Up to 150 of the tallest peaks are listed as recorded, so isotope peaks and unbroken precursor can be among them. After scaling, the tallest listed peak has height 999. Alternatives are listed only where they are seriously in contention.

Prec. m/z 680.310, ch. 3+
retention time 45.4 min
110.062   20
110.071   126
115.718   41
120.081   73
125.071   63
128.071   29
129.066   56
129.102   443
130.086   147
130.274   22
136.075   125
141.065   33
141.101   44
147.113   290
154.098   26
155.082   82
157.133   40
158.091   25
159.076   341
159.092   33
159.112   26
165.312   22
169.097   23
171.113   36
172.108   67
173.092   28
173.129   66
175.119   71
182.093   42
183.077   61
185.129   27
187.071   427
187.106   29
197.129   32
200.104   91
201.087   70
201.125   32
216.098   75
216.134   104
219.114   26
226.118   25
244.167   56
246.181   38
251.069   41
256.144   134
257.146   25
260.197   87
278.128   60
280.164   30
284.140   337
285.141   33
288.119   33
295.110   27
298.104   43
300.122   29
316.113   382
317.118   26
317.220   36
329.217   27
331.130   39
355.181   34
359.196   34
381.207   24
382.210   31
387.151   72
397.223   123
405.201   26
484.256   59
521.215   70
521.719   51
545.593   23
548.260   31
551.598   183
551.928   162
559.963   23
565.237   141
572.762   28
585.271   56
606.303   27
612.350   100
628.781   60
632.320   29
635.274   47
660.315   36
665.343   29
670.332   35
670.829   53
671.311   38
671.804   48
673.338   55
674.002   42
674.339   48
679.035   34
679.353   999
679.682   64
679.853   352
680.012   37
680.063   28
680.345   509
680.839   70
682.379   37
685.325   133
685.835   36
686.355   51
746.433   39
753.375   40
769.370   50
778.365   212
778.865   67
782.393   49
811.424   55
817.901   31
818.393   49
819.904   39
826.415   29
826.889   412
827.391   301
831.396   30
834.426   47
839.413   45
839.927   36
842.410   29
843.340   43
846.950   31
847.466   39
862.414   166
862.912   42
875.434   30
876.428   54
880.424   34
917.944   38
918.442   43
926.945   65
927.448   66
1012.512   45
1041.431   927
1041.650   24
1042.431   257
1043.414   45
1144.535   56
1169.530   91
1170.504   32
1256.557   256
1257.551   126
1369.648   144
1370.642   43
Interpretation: DAEAPWLSKPTYDSAECR
Chance of being right: 99%
Modified residues: none
Calculated mass: 2037.9102 Da
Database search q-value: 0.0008
Precursor neutral mass: 2037.908 Da
Stretches of unproven order: D1-A2, P10-T11, Y12-D13, S14-E16
Peak annotations: imm. Y = 136.075 | internal AP-28 = 141.101 | y1-17 = 158.091 | a2 = 159.076 | imm. W = 159.092 | internal AP = 169.097 | internal AE-28 = 173.092 | internal LS-28 = 173.129 | y1 = 175.119 | internal AE-18 = 183.077 | b2 = 187.071 | internal AE = 201.087 | internal LS = 201.125 | internal SK = 216.134 | internal PW-28 = 256.144 | internal PW-28+i = 257.146 | y2 = 278.128 | internal PW = 284.140 | internal PW+i = 285.141 | a3 = 288.119 | b3-18 = 298.104 | b3 = 316.113 | b3+i = 317.118 | internal LSK = 329.217 | b4 = 387.151 | internal PWL = 397.223 | internal PWLS = 484.256 | y9^2 = 521.215 | y9^2+i = 521.719 | y5 = 565.237 | y10^2 = 585.271 | internal PWLSK = 612.350 | y11^2 = 628.781 | y12^2 = 685.325 | y13^2 = 778.365 | y13^2+i = 778.865 | y14^2 = 826.889 | y14^2+i = 827.391 | y7 = 843.340 | y15^2 = 862.414 | y15^2+i = 862.912 | y9 = 1041.431 | y9+i = 1042.431 | y10 = 1169.530 | y11 = 1256.557 | y11+i = 1257.551 | y12 = 1369.648 | y12+i = 1370.642

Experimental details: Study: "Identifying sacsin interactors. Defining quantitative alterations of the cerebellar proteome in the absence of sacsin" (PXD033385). Organisms in this study: Homo sapiens and Mus musculus. Peptides were produced with trypsin as the protease. Fragment ions were generated by HCD.